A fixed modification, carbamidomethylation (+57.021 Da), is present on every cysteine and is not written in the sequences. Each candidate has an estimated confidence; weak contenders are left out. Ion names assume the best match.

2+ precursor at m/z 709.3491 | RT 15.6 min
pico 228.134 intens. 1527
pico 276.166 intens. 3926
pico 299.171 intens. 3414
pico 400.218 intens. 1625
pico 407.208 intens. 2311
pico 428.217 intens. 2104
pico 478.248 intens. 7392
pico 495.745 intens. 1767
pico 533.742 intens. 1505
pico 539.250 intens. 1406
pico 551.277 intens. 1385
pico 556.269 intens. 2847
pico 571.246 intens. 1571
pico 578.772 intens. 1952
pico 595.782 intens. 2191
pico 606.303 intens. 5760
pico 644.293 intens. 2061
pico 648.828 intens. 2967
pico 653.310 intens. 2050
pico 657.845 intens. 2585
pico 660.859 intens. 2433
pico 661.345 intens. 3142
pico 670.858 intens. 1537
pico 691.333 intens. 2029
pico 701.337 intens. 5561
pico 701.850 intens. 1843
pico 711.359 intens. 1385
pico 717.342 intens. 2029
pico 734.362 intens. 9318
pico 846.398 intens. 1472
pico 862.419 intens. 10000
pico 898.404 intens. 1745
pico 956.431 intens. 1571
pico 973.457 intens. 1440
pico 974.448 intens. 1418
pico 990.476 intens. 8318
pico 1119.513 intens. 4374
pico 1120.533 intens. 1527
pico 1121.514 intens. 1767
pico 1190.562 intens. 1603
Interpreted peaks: no ion series assigned
Hits: unidentified

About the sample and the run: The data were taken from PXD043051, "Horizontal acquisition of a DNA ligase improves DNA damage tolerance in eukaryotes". Sample origin: Adineta vaga. Proteins were subjected to digestion with trypsin. What were the spectra measured on? timsTOF Pro.